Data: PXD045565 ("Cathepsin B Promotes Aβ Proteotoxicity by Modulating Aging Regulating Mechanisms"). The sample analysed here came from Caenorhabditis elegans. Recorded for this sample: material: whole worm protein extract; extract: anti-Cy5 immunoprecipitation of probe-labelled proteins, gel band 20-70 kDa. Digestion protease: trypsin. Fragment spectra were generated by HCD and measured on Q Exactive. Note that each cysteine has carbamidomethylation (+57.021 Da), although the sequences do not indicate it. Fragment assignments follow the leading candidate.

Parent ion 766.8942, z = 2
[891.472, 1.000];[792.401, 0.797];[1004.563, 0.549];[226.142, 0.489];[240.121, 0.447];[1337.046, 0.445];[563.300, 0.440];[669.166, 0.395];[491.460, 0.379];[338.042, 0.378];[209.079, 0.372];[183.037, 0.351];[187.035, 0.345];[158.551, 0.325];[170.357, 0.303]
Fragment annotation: y5 at 563.300 | y7 at 792.401 | y8 at 891.472 | y9 at 1004.563
Possible identities:
#1 VDGQEIVQTGAIM[+15.9949]R: fairly confident, 90%
Mods: oxidation on M13
Elemental formula: C63H109N19O23S
Calculated mass: 1531.7664 Da
Share of listed intensity explained: 40%
Backbone bonds with an ion: 4 of 13
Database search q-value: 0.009
Measured neutral mass: 1531.774 Da
Order taken from the database: V1-E5, Q8-T9, G10-R14